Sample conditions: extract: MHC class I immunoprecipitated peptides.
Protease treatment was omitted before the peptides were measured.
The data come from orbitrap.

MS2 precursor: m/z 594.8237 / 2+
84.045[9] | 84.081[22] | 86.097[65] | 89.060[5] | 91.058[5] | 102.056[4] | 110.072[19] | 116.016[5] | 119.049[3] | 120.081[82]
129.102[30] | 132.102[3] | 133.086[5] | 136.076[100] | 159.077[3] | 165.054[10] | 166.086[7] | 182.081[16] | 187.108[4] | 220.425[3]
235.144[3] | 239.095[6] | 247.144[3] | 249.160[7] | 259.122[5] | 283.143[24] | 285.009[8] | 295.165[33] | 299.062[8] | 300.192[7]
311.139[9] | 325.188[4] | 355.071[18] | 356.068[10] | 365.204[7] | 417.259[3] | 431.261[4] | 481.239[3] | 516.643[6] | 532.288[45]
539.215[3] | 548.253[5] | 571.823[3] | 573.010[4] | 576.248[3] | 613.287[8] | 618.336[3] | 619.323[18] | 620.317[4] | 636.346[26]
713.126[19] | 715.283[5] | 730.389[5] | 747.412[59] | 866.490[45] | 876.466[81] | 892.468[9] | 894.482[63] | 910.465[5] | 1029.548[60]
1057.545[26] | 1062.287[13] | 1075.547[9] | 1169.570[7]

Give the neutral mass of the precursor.
Using (m/z − 1.00728) × 2, the mass is 1187.633 Da.

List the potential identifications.
RFLDSKFYL [0.99]

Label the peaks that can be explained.
84.081 imm. K-NH3, 86.097 imm. L/I, 120.081 imm. F, 132.102 y1, 136.076 imm. Y, 283.143 int(FY-CO), 295.165 y2, 311.139 int(FY), 365.204 b6-H2O²⁺, 417.259 b3, 532.288 b4, 619.323 b5, 730.389 b6-NH3, 747.412 b6, 866.490 a7, 876.466 b7-H2O, 894.482 b7, 1029.548 a8, 1057.545 b8

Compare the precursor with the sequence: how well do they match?
The calculated m/z equals 594.8242; accordingly, the error equals -0.9 ppm.

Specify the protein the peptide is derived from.
Microtubule-associated protein 1B (MAP1B, P46821), residues 31 to 39.

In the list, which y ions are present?
y1 and y2.